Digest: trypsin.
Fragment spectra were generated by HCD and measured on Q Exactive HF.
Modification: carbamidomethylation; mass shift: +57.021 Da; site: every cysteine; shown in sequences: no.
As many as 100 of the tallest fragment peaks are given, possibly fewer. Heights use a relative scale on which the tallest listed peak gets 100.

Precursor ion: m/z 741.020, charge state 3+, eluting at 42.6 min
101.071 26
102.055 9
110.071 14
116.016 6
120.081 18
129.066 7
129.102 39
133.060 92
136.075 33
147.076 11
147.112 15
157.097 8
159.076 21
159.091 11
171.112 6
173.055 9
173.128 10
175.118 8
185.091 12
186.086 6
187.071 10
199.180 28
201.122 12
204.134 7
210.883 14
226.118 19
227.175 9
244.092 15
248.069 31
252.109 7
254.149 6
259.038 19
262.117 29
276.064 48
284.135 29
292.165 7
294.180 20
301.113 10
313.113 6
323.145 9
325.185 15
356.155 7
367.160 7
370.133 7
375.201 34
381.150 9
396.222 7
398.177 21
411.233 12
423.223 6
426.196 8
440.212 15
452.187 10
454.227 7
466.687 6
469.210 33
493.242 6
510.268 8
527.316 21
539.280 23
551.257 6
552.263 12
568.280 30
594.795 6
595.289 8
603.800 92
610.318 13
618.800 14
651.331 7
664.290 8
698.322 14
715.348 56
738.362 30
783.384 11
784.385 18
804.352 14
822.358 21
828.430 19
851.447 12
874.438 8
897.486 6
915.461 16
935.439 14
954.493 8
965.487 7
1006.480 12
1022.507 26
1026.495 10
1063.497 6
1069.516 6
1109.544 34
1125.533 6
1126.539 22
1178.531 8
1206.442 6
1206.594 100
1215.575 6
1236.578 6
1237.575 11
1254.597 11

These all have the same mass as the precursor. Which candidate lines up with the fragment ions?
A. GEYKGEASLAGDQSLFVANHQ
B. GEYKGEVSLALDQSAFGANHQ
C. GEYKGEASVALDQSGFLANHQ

Candidate A. Matched fragment ions of the b and y series: 16 for A, 6 for B and 7 for C.

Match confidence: 99%
Peak assignments:
ion	m/z
imm(Q)	101.071
imm(E)	102.055
imm(H)	110.071
imm(F)	120.081
y1-H2O	129.066
imm(Y)	136.075
y1	147.076
a2	159.076
b2	187.071
int AGD	244.092
y2	284.135
int GDQ	301.113
int ANH	323.145
y3-NH3	381.150
y3	398.177
y4-NH3	452.187
y4	469.210
y5-NH3	551.257
y5	568.280
b6	664.290
y6-NH3	698.322
y6	715.348
b8-H2O	804.352
b8	822.358
y7	828.430
y8	915.461
b9	935.439
b10	1006.480
y9-NH3	1026.495
b11	1063.497
b12	1178.531
y11	1215.575